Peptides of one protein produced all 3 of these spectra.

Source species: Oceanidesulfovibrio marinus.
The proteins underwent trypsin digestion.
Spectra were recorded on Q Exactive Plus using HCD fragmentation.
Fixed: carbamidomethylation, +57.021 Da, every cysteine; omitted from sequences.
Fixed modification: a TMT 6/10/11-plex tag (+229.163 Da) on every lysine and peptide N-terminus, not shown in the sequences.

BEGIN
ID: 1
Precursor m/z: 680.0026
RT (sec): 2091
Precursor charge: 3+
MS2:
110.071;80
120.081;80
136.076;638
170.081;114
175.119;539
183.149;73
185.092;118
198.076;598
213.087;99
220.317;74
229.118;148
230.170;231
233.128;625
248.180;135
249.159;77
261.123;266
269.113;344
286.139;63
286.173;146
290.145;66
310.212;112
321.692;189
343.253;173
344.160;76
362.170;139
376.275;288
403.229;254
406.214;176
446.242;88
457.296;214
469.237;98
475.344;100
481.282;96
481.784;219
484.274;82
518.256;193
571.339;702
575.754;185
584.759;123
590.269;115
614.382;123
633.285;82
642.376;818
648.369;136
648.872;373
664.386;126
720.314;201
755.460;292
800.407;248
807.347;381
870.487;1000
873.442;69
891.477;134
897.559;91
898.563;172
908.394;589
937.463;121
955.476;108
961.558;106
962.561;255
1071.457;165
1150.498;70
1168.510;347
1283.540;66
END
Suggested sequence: INNALDPYTSSDDIDR (firm)
Peak annotations: 870.49 b6; 642.38 b4; 571.34 b3; 136.08 immonium Y; 233.13 internal PY-CO; 908.39 y8; 175.12 y1; 807.35 y7; 1168.51 y10; 755.46 b5; 261.12 internal PY; 403.23 y3; 230.17 cleaved tag; 457.30 b2; 720.31 y6; 518.26 y4; 575.75 y10-H2O 2+; 343.25 b1; 1071.46 y9; 229.12 internal LD; 362.17 internal PYT; 584.76 y10 2+; 614.38 a4; 185.09 internal DP-CO; 213.09 internal DP; 633.29 y5; 344.16 internal PYT-H2O; 1150.50 y10-H2O; 290.15 y2; 1283.54 y11

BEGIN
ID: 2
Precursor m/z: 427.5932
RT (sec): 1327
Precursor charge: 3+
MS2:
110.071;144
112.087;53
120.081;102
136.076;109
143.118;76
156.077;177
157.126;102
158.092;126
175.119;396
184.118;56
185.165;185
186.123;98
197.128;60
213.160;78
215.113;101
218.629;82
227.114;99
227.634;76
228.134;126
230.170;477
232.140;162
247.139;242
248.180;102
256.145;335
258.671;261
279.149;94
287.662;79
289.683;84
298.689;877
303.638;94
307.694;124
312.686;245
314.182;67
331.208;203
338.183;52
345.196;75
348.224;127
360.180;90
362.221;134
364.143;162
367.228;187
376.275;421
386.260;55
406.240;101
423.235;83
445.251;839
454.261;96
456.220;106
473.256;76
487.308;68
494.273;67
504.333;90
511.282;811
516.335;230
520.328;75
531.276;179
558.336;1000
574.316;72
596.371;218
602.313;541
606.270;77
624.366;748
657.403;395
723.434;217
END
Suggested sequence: HSGIVLNVGR (firm)
Peak annotations: 558.34 y5; 445.25 y4; 511.28 b3; 624.37 b4; 230.17 cleaved tag; 175.12 y1; 657.40 y6; 256.15 b3 2+; 312.69 b4 2+; 247.14 b3-H2O 2+; 596.37 a4; 723.43 b5; 331.21 y3; 367.23 b1; 185.17 internal IV-CO; 232.14 y2; 110.07 immonium H; 362.22 b5 2+; 228.13 internal LN; 158.09 y1-NH3; 215.11 y2-NH3; 454.26 b2; 218.63 b2-H2O 2+; 213.16 internal IV; 227.63 b2 2+; 314.18 y3-NH3; 184.12 b1 2+; 112.09 immonium R-NH3

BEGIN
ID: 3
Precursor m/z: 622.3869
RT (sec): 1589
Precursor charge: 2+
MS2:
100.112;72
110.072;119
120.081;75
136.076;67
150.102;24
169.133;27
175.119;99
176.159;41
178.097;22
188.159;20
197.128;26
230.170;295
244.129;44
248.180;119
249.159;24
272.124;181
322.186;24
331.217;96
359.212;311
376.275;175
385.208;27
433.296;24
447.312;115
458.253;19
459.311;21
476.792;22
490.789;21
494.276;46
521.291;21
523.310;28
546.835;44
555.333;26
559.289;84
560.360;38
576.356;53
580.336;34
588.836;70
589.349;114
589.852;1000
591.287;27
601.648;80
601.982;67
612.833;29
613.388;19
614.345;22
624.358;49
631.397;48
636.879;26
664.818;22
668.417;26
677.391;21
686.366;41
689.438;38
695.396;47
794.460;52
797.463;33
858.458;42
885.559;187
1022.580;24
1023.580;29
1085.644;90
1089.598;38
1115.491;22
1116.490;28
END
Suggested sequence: EPVIEAK (firm)
Peak annotations: 359.21 b1; 230.17 cleaved tag; 885.56 y6; 376.28 y1; 447.31 y2; 331.22 a1; 576.36 y3; 689.44 y4; 797.46 b5; 555.33 b3; 668.42 b4

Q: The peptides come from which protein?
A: D-lactate dehydrogenase (cytochrome) (DQK91_07970, A0A6P1ZIW2).

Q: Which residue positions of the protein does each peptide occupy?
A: INNALDPYTSSDDIDR (36-51), HSGIVLNVGR (98-107), EPVIEAK (315-321).

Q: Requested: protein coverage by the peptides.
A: 33 of the 479 residues, or 7%.